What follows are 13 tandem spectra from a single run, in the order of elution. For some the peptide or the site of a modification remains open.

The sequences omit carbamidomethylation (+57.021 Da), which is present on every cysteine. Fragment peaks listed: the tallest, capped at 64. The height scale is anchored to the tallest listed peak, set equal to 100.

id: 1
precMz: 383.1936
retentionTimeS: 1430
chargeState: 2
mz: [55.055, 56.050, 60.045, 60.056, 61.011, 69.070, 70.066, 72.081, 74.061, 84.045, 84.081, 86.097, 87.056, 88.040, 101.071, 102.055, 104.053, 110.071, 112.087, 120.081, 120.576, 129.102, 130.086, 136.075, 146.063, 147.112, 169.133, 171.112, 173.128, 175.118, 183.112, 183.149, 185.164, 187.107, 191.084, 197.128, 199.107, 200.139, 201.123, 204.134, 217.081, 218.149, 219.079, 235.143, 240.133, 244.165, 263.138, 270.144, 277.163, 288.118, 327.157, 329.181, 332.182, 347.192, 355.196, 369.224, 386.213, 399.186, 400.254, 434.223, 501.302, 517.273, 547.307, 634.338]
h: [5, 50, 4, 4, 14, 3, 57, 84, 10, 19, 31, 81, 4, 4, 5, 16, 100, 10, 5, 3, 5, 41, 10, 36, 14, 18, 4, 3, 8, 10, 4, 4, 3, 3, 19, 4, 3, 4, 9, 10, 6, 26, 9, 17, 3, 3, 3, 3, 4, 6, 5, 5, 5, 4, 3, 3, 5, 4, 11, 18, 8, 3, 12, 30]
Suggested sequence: MSLSEAK
Match probability: 98%
Error: -1.6 ppm; Organism: Sparus aurata
Identified fragments: 60.045 [immonium S] | 84.045 [immonium E-H2O] | 84.081 [immonium K-NH3] | 86.097 [immonium L/I] | 102.055 [immonium E] | 104.053 [immonium M] | 129.102 [y1-H2O] | 130.086 [y1-NH3] | 147.112 [y1] | 191.084 [a2] | 200.139 [y2-H2O] | 201.123 [y2-NH3] | 218.149 [y2] | 219.079 [b2] | 288.118 [internal SEA] | 329.181 [y3-H2O] | 347.192 [y3] | 434.223 [y4] | 547.307 [y5] | 634.338 [y6]

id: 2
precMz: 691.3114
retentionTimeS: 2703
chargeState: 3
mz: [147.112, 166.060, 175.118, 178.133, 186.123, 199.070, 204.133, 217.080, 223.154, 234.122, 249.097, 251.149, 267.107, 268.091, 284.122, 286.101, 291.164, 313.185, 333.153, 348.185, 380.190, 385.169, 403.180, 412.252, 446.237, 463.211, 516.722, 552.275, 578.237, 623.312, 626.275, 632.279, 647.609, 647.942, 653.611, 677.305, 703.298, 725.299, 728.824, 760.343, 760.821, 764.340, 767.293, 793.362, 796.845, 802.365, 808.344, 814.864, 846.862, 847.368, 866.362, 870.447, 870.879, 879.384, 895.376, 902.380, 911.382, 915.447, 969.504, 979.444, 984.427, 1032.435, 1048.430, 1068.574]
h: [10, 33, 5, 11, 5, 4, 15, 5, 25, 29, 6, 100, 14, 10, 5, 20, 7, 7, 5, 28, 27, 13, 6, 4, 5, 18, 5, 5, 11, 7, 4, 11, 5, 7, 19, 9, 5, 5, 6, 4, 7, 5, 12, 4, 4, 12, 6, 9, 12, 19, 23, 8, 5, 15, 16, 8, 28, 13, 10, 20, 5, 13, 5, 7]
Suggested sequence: LHETAAM(ox)AAQHSMVDDGSGK
Match probability: 99%
Error: +1.2 ppm; Organism: Sparus aurata
Identified fragments: 147.112 [y1] | 186.123 [y2-H2O] | 204.133 [y2] | 223.154 [a2] | 249.097 [internal HE-H2O] | 251.149 [b2] | 267.107 [internal HE] | 291.164 [y3] | 348.185 [y4] | 380.190 [b3] | 463.211 [y5] | 516.722 [y10++] | 552.275 [b5] | 578.237 [y6] | 623.312 [b6] | 653.611 [y19+++] | 677.305 [y7] | 725.299 [y14++] | 728.824 [y15-CH4SO++] | 760.821 [y15++] | 796.845 [b15-NH3++] | 808.344 [y8] | 814.864 [y17-CH4SO++] | 846.862 [y17++] | 847.368 [y17++ M+1] | 879.384 [y18-CH4SO++] | 895.376 [y9] | 902.380 [y18-H2O++] | 911.382 [y18++] | 1032.435 [y10]

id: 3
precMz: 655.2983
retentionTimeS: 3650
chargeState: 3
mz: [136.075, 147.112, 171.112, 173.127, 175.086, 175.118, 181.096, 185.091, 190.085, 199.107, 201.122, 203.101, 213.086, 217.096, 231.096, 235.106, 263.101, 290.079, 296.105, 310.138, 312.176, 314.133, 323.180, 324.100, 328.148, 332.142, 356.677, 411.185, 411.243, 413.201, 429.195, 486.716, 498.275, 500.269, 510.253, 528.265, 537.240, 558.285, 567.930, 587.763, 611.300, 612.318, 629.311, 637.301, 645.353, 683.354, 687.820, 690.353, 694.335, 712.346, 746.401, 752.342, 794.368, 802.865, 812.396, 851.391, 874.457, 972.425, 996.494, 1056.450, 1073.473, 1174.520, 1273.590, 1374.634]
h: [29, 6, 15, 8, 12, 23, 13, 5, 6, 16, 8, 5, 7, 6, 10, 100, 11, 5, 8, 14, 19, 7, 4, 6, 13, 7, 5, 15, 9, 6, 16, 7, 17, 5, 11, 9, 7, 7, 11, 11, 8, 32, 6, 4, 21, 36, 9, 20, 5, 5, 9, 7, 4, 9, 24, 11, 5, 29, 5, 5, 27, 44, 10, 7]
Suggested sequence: unassigned

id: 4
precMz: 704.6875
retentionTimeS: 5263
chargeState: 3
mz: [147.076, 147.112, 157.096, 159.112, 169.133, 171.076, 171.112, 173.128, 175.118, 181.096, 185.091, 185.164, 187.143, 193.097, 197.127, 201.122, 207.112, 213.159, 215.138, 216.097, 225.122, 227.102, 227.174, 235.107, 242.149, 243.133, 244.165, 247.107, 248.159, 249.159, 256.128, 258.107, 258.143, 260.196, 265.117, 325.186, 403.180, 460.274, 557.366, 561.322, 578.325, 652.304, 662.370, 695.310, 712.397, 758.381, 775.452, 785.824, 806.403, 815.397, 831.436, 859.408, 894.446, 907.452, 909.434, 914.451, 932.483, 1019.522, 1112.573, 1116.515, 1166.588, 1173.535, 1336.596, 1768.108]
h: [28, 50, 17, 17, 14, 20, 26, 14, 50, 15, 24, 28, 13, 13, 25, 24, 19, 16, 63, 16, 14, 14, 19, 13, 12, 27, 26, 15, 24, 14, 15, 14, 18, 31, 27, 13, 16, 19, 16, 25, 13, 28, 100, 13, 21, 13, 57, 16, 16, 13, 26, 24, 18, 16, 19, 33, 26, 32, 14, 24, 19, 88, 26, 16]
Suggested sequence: none found
Some peaks fit a peptide that may have been co-isolated: IVDRIDSDSDGYITTAELK/3 at m/z 704.35, with 147.112 [y1] | 213.159 [b2] | 260.196 [y2] | 460.274 [y4] | 561.322 [y5] | 662.370 [y6] | 712.397 [b6] | 775.452 [y7] | 1116.515 [b10] | 1173.535 [b11] | 1336.596 [b12]

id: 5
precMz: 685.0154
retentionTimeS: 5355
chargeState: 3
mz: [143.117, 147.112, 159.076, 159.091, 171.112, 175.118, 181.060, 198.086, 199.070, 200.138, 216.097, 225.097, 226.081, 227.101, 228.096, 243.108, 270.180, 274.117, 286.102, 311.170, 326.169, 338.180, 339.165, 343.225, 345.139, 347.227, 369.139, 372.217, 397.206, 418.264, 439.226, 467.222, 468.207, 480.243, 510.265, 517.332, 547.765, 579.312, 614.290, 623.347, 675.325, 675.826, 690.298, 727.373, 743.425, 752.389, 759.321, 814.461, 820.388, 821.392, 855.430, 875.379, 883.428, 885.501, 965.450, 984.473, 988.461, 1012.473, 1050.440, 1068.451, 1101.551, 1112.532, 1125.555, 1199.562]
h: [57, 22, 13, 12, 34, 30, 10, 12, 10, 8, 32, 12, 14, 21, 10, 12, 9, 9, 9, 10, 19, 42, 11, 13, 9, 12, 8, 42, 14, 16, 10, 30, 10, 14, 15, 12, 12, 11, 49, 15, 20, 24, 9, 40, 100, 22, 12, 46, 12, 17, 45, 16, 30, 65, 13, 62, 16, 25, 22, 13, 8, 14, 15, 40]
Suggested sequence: none found

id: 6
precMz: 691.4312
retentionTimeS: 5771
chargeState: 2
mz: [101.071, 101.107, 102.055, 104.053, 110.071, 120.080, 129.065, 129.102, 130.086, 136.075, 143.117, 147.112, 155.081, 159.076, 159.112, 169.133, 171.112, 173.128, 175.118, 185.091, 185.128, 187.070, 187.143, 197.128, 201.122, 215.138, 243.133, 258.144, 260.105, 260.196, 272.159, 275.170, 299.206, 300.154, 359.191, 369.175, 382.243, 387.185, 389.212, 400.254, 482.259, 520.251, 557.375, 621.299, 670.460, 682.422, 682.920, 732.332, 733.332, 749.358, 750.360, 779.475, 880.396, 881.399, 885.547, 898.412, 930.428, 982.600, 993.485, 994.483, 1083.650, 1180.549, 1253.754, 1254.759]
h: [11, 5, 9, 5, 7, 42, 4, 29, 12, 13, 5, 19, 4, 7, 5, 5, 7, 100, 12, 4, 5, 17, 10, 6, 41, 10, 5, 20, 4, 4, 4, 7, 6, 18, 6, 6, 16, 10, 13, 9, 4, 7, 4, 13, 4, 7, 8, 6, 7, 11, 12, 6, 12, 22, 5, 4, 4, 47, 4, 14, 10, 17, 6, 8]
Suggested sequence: KTGLDPGKLILAR
Match probability: 30%
Identified fragments: 101.107 [a1] | 175.118 [y1] | 382.243 [b4-H2O] | 400.254 [b4] | 682.422 [precursor-H2O++] | 682.920 [precursor-NH3++] | 982.600 [y9] | 1253.754 [y12] | 1254.759 [y12 M+1]

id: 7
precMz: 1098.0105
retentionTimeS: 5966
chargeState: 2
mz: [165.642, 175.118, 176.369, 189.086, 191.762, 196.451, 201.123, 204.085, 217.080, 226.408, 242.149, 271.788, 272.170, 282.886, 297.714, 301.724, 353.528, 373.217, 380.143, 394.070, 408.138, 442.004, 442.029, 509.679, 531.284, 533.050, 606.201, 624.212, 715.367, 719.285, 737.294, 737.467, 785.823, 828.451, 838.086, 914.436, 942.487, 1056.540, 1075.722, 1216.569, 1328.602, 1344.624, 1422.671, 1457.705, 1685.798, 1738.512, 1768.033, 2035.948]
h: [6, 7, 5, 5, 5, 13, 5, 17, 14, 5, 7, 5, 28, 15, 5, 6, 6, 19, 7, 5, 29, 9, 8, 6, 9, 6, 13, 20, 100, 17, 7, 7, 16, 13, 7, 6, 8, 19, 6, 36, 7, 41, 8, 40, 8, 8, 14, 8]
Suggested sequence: unidentified

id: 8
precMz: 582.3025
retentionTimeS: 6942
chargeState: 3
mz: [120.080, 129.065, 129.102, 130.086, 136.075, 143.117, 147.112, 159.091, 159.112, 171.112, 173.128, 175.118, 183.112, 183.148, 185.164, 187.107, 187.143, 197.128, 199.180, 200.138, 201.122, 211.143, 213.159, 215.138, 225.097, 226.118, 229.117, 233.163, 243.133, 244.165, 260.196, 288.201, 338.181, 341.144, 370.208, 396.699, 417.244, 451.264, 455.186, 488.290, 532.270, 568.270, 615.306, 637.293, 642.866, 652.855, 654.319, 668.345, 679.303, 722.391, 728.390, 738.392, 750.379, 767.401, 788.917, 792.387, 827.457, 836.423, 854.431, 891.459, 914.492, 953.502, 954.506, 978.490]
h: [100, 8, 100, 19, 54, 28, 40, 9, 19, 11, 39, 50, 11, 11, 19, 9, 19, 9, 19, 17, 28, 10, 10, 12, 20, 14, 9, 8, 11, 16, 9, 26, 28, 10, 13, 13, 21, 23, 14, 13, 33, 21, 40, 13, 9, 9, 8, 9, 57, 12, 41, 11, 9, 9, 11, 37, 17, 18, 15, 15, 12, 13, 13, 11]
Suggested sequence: none found

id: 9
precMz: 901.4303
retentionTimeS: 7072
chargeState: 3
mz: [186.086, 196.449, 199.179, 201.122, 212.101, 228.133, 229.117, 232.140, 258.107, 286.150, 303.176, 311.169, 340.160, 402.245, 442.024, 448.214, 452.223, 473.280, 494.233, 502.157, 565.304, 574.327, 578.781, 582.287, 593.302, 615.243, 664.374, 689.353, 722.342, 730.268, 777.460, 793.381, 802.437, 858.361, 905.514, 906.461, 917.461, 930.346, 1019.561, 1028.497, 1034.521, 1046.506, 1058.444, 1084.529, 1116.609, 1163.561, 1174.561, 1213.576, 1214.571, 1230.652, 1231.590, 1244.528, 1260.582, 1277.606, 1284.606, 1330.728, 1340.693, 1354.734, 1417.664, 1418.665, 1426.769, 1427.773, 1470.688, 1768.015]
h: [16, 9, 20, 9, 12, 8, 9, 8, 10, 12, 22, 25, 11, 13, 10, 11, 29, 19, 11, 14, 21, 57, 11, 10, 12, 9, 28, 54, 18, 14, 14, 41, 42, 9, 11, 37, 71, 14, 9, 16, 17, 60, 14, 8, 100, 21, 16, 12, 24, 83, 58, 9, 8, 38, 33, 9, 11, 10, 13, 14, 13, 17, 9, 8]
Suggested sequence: unidentified
Some peaks fit a peptide that may have been co-isolated: NLEHVEALQENPVNPNQIVIGYGR/3 at m/z 901.80, with 228.133 [b2] | 232.140 [y2] | 452.223 [y4] | 494.233 [b4] | 593.302 [b5] | 664.374 [y6] | 722.342 [b6] | 777.460 [y7] | 793.381 [b7] | 905.514 [y8] | 1019.561 [y9] | 1034.521 [b9] | 1116.609 [y10] | 1230.652 [y11] | 1277.606 [b11]

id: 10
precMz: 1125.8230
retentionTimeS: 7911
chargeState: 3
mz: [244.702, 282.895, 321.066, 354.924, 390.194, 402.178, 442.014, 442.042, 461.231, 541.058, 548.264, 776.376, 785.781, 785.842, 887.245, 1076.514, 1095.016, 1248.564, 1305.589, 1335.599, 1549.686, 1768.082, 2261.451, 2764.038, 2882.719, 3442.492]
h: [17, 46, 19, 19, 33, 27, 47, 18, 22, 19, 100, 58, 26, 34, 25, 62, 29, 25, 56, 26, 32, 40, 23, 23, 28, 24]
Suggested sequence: not identified

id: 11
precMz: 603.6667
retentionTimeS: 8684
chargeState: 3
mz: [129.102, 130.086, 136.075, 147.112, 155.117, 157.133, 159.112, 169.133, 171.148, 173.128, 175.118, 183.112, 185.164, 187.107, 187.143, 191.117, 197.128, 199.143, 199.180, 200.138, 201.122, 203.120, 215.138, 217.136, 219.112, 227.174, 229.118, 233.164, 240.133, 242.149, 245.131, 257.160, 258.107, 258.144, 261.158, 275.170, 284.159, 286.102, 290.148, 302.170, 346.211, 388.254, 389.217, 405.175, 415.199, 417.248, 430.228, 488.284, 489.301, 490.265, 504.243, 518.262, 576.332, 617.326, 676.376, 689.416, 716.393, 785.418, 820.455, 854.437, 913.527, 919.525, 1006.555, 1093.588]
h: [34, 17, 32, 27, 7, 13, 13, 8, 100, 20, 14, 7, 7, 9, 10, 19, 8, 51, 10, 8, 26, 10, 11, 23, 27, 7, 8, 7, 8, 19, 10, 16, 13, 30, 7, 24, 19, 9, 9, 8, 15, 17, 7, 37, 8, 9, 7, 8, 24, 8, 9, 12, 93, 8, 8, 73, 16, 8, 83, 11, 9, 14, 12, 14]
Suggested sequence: VVFAADLSSVMISTLQK
Match probability: 99%
Error: +1.6 ppm
Identified fragments: 129.102 [y1-H2O] | 130.086 [y1-NH3] | 147.112 [y1] | 159.112 [internal SV-CO] | 171.148 [a2] | 173.128 [internal LS-CO] | 183.112 [internal LS-H2O] | 187.107 [internal SV] | 187.143 [internal TL-CO] | 191.117 [internal FA-CO] | 197.128 [internal TL-H2O] | 199.143 [b2] | 201.122 [internal LS] | 215.138 [internal TL] | 217.136 [internal MI-CO] | 219.112 [internal FA] | 229.118 [internal DL] | 242.149 [internal LQ] | 245.131 [internal MI] | 257.160 [y2-H2O] | 258.107 [internal AAD] | 258.144 [y2-NH3] | 275.170 [y2] | 284.159 [internal IST-H2O] | 290.148 [internal FAA] | 302.170 [internal IST] | 346.211 [b3] | 388.254 [y3] | 389.217 [internal VFAA] | 405.175 [internal FAAD] | 417.248 [b4] | 430.228 [internal STLQ] | 488.284 [b5] | 489.301 [y4] | 576.332 [y5] | 689.416 [y6] | 716.393 [b7] | 785.418 [b8-H2O] | 820.455 [y7] | 919.525 [y8] | 1006.555 [y9] | 1093.588 [y10]

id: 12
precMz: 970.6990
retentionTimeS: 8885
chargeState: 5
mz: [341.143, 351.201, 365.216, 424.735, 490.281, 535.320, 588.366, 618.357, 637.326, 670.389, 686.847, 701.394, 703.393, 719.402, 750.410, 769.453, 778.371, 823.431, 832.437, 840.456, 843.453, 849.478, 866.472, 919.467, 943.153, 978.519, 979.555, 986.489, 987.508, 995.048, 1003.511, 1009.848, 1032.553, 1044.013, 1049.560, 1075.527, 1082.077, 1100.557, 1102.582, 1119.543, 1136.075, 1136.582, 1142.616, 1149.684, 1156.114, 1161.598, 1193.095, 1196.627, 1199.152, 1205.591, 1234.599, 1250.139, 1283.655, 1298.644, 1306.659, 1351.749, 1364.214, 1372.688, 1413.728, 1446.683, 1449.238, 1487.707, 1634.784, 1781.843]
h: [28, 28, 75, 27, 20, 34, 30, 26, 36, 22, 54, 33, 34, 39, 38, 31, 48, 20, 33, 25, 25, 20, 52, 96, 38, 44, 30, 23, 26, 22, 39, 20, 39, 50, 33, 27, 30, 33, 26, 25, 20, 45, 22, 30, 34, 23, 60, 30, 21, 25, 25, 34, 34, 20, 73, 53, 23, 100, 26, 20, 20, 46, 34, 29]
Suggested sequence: unassigned

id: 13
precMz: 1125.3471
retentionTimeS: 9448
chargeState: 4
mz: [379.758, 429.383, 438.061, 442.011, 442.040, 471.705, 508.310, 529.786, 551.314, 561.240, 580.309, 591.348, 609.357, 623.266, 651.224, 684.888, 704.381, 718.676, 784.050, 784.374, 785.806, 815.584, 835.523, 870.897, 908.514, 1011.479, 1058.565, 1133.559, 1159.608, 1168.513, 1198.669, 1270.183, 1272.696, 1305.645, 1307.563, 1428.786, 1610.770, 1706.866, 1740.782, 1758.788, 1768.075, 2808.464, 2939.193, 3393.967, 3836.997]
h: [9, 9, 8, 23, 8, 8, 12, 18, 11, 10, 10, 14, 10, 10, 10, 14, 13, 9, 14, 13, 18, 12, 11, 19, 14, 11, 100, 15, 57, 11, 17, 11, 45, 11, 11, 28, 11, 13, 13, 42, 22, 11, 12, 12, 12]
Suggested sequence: no confident match

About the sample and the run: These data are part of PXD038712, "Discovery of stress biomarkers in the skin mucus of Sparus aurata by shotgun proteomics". The sample derives from Sparus aurata. Conditions of this sample: material: skin mucus; treatment: hypoxia. Protein cleavage by trypsin. Analysis was carried out on Q Exactive.